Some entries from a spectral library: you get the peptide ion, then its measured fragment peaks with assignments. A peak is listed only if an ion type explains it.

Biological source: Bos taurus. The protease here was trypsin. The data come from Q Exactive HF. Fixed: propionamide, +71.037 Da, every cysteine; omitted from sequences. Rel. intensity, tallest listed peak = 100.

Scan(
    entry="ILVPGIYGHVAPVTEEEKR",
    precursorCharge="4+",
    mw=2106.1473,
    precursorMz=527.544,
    peak_list=[(175.119,17,"y1"),(199.181,84,"a2"),(227.175,100,"b2"),(268.165,11,"internal PGI"),(303.215,16,"y2"),(396.192,19,"y6^2"),(405.222,50,"internal HVAP"),(446.235,12,"y16^4"),(529.774,14,"y9^2"),(561.299,11,"y4"),(594.644,43,"y16^3"),(625.307,36,"internal PGIYGH"),(690.340,12,"y5"),(757.881,11,"y13^2"),(758.386,12,"y13^2 13C"),(791.387,36,"y6"),(842.933,10,"y15^2"),(843.434,16,"y15^2 13C"),(890.456,17,"y7"),(987.508,73,"y8"),(1058.553,31,"y9")]
)
Conf.: 99%